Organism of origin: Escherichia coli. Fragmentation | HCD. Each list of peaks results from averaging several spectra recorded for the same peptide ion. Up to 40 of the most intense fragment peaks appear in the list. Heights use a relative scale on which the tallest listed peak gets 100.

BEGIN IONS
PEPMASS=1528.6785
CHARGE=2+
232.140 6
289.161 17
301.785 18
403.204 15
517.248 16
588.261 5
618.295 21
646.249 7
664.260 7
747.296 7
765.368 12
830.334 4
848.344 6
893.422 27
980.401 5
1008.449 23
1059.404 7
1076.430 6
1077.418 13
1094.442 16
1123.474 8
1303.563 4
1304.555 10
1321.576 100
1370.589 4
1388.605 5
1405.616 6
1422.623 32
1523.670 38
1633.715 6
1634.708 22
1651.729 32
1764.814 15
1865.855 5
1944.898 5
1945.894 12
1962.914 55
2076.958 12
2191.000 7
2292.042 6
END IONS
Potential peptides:
* ATTDSGMTTNNPTLQTTPTDDQFTNNGGR [very strong]
Mods: none
Formula: C122H194N38O52S
Share of listed intensity explained: 89%
Cleavages seen: 19 of 28
From protein: Penicillin-binding protein activator LpoA (lpoA, P45464)
Protein positions: 506-534
Fragment annotation: 1321.576: y12; 1962.914: y18; 1523.670: y14; 1651.729: y15; 1422.623: y13; 893.422: y8; 1008.449: y9; 618.295: y6; 289.161: y3; 1094.442: b11; 517.248: y5; 1764.814: y16; 403.204: y4; 1077.418: b11-NH3; 765.368: y7; 2076.958: y19; 1945.894: y18-NH3; 1304.555: y12-NH3; 1123.474: y10; 664.260: b7; 646.249: b7-H2O; 2191.000: y20; 747.296: b8-H2O; 1076.430: b11-H2O; 1633.715: y15-H2O; 1405.616: b14; 232.140: y2; 848.344: b9-H2O; 1865.855: y17; 1944.898: y18-H2O; 980.401: b10; 1388.605: b14-NH3; 1303.563: y12-H2O